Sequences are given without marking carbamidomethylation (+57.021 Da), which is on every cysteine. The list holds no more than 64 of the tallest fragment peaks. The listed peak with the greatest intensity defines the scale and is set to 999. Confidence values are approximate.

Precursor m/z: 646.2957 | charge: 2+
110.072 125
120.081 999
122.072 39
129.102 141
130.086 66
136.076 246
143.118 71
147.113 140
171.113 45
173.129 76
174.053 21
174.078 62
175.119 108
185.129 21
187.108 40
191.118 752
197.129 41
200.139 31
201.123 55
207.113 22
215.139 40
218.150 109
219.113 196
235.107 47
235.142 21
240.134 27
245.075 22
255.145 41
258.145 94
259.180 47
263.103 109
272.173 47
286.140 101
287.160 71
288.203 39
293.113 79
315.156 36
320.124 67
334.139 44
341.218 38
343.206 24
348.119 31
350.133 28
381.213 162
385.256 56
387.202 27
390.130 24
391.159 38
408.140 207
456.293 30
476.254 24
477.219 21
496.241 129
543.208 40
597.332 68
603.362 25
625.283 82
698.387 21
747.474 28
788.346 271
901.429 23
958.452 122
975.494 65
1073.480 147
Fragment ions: 120.081 -> immonium F | 129.102 -> y1-H2O | 130.086 -> y1-NH3 | 136.076 -> immonium Y | 143.118 -> int. GI-CO | 147.113 -> y1 | 171.113 -> int. GI | 191.118 -> a2 | 200.139 -> y2-H2O | 201.123 -> y2-NH3 | 207.113 -> int. YA-CO | 218.150 -> y2 | 219.113 -> b2 | 235.107 -> int. YA | 245.075 -> int. ED | 263.103 -> int. FD | 286.140 -> int. DGI | 293.113 -> int. YE | 320.124 -> int. FDG | 334.139 -> b3 | 350.133 -> int. DYA | 381.213 -> y3 | 390.130 -> int. YED-H2O | 391.159 -> b4 | 408.140 -> int. YED | 496.241 -> y4 | 625.283 -> y5 | 788.346 -> y6 | 901.429 -> y7 | 958.452 -> y8 | 1073.480 -> y9
Candidate: AFDGIYEDYAK
Conf.: 99%
Not ruled out: -
Formula: C60H82N12O20 | Share of listed intensity explained: 75% | Cleavages seen: 9 of 10 | Precursor neutral mass: 1290.577 Da

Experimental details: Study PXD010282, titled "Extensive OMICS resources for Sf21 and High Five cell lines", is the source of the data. Species in the dataset: Spodoptera frugiperda and Trichoplusia ni. Sample details: strain: Sf21; material: cells; extract: tryptic peptides, high pH reversed-phase prefractionated; method: MaxQuant Andromeda peak list, HCD FTMS. Enzyme used for proteolysis: trypsin. Where isotope peaks gave a fragment's charge, it was converted to its singly charged m/z.